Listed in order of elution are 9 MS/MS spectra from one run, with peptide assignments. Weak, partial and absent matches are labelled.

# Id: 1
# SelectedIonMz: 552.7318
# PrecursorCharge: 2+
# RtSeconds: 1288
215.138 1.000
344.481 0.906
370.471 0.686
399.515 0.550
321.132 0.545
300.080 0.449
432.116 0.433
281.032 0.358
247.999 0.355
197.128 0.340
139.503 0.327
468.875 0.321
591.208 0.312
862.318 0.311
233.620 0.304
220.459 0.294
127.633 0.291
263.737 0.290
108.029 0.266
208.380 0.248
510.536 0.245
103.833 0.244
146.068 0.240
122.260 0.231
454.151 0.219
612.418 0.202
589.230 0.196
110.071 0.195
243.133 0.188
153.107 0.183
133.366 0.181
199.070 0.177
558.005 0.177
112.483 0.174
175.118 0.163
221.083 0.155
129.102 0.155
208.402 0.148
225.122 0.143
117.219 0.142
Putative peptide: none found
Neutral mass: 1103.449 Da

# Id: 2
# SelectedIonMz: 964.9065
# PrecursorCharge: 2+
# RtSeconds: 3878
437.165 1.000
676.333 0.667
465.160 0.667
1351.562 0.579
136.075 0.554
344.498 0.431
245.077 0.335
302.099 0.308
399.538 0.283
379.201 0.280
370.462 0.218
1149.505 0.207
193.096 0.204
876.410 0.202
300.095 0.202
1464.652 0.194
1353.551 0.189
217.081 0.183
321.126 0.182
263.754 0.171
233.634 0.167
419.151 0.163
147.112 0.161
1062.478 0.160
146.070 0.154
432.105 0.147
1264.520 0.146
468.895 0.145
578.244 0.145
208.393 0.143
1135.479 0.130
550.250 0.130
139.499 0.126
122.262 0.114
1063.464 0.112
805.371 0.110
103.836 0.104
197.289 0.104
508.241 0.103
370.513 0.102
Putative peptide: not identified
Neutral mass: 1927.798 Da

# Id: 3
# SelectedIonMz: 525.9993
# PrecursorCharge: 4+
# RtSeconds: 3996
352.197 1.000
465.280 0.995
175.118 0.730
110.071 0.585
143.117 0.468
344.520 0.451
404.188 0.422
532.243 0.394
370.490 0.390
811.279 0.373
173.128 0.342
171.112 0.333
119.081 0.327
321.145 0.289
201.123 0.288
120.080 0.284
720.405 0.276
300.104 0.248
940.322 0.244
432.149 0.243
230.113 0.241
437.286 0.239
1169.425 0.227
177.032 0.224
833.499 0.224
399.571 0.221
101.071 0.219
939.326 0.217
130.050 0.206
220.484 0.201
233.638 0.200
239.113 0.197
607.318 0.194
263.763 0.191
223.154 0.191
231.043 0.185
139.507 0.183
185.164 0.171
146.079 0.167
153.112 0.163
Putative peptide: ITHIPTGIVTQC[+305.0682]QNDR (probable, 90%)
Protein match: Peptide chain release factor 2 (prfB, P66024)
Location: 263-278
Neutral mass: 2099.968 Da
Identified fragments: 101.071 [Q immonium], 110.071 [H immonium], 175.118 [y_1], 352.197 [b_3], 404.188 [y_3], 437.286 [a_4], 465.280 [b_4], 532.243 [y_4], 720.405 [b_7], 940.322 [y_5], 1169.425 [y_7]

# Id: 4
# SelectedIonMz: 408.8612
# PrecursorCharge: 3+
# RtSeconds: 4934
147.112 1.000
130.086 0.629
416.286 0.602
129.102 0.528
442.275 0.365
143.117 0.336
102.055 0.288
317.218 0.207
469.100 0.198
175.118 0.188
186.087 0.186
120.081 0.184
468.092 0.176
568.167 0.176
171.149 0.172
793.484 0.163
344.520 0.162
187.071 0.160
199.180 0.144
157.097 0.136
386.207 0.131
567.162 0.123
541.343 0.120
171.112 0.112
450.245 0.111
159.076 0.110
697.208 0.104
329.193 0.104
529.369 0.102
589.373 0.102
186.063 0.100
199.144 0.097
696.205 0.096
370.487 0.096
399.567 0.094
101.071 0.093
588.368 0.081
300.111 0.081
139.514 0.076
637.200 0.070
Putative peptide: VGEEVEIVGIK, carrying an iron(III) ion in place of three protons (+52.911 Da) at an undetermined site (probable, 90%)
Protein match: Elongation factor Tu (tufA, P0A6N3)
Location: 239-249
Neutral mass: 1223.562 Da
Identified fragments: 102.055 [E immonium], 129.102 [a_2], 130.086 [y_1-NH3], 143.117 [internal GI-CO], 147.112 [y_1], 157.097 [b_2], 171.112 [internal GI], 317.218 [y_3], 416.286 [y_4], 468.092 [b_4], 529.369 [y_5], 567.162 [b_5], 696.205 [b_6]

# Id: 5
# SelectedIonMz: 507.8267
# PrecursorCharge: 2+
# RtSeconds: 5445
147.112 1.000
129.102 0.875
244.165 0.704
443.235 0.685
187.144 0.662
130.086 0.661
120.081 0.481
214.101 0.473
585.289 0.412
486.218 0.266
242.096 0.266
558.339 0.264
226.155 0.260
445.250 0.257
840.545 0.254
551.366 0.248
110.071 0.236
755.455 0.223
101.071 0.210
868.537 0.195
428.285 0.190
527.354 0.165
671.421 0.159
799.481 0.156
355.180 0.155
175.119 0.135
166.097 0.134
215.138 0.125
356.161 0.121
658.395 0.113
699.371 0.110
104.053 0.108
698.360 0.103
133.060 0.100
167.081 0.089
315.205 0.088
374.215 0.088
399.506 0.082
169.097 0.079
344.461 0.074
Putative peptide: RLAPLFGLK (uncertain, 55%); alternatively something unlisted (uncertain, 45%)
Neutral mass: 1013.639 Da
Identified fragments: 120.081 [F immonium], 129.102 [y_1-H2O], 130.086 [y_1-NH3], 147.112 [y_1], 551.366 [b_5], 755.455 [b_7], 840.545 [a_8], 868.537 [b_8]

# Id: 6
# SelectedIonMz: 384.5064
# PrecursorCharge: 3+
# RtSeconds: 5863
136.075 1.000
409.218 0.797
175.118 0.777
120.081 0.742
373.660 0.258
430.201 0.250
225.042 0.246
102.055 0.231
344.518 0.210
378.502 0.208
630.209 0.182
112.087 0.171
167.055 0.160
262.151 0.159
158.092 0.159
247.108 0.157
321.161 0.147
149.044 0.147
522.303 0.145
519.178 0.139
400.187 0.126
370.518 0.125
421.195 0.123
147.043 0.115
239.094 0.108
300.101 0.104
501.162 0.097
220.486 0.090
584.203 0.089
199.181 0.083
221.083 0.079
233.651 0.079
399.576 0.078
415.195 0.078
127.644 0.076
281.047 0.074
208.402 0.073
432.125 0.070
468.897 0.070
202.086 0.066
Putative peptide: EYLGELFSR with a calcium ion in place of two protons (+37.947 Da); the site is not settled (probable, 90%)
Protein match: Glycerol-3-phosphate acyltransferase (plsB, P58130)
Location: 368-376
Neutral mass: 1150.497 Da
Identified fragments: 102.055 [a_1], 112.087 [R-NH3 immonium], 120.081 [F immonium], 136.075 [Y immonium], 158.092 [y_1-NH3], 175.118 [y_1], 262.151 [y_2], 373.660 [y_6(2+)], 378.502 [p-H2O(3+)], 409.218 [y_3], 421.195 [y_7-H2O(2+)], 430.201 [y_7(2+)], 501.162 [internal YLGE[+37.9469]], 522.303 [y_4], 630.209 [b_5]

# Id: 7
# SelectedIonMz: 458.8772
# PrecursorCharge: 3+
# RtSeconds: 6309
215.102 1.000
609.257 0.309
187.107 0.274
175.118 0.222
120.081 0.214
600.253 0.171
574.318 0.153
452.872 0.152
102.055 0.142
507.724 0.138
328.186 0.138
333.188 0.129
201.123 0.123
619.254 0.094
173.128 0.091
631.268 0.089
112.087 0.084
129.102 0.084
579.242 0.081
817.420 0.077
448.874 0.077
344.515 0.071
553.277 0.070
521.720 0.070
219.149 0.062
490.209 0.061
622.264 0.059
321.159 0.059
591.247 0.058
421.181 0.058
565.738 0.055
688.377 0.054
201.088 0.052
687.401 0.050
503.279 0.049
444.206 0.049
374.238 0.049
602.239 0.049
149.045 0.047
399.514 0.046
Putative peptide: ISIWMFPEGTR with a calcium ion in place of two protons (+37.947 Da); the site is not settled (outside chance, 35%); alternatively something unlisted (favoured, 65%)
Neutral mass: 1373.610 Da
Identified fragments: 112.087 [R-NH3 immonium], 120.081 [F immonium], 173.128 [a_2], 175.118 [y_1], 201.123 [b_2], 333.188 [y_3], 421.181 [y_10(3+)], 452.872 [p-H2O(3+)], 579.242 [y_9-NH3(2+)], 622.264 [y_10-H2O(2+)], 631.268 [y_10(2+)]

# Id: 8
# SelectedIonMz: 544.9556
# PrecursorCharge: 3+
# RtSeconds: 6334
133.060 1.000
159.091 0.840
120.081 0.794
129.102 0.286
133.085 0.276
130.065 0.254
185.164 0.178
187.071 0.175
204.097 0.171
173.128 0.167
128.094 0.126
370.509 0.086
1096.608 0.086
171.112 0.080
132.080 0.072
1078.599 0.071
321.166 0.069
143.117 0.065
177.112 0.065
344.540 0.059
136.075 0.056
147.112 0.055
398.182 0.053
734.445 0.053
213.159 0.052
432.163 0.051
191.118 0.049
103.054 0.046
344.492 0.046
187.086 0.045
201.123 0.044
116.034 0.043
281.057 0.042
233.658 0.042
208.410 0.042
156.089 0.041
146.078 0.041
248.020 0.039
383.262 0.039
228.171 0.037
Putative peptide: LGIVKPWNSTWFAN (probable, 85%); alternatively something unlisted (outside chance, 15%)
Protein match: Small ribosomal subunit protein uS3 (rpsC, P0A7V5)
Location: 12-25
Neutral mass: 1631.845 Da
Cleavage: one end was not made by the enzyme
Identified fragments: 116.034 [y_1-NH3], 120.081 [F immonium], 133.060 [y_1], 143.117 [a_2], 159.091 [W immonium], 171.112 [b_2], 185.164 [internal IV-CO], 187.071 [y_2-NH3], 204.097 [y_2], 213.159 [internal IV], 228.171 [internal VK], 383.262 [b_4], 398.182 [internal PWN], 1078.599 [b_10-H2O], 1096.608 [b_10]

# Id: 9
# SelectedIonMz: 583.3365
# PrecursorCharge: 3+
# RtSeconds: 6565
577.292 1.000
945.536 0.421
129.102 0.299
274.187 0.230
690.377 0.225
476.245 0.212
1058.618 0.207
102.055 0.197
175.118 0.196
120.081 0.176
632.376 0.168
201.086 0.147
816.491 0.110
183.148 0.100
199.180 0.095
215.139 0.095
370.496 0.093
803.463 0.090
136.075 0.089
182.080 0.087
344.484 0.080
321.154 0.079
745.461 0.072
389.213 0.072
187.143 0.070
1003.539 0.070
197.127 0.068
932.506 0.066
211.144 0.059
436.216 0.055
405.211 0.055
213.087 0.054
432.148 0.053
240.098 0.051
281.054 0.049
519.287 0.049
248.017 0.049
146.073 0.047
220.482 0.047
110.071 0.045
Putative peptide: KVYQLLAELITSDVR (secure, 99%)
Protein match: Glycerol-3-phosphate acyltransferase (plsB, P58130)
Location: 782-796
Neutral mass: 1746.988 Da
Cleavage: one end was not made by the enzyme
Identified fragments: 102.055 [E immonium], 136.075 [Y immonium], 175.118 [y_1], 187.143 [internal IT-CO], 197.127 [internal IT-H2O], 201.086 [internal AE], 211.144 [b_2-NH3], 215.139 [internal IT], 274.187 [y_2], 389.213 [y_3], 405.211 [internal YQL], 476.245 [y_4], 519.287 [b_4], 577.292 [y_5], 632.376 [b_5], 690.377 [y_6], 745.461 [b_6], 803.463 [y_7], 816.491 [b_7], 932.506 [y_8], 945.536 [b_8], 1003.539 [y_9], 1058.618 [b_9]

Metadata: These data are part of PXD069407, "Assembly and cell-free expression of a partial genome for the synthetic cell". A multicistronic plasmid carrying several genes relevant to a synthetic cell, forming a partial minimal genome, was expressed in the recombinant PURE cell-free system. Recorded for this sample: material: cell-free expression reaction (PURE system); time: 16 h at 37 °C; extract: tryptic digest. Peptides were generated by digestion with trypsin. The experiment used Q Exactive as its mass spectrometer.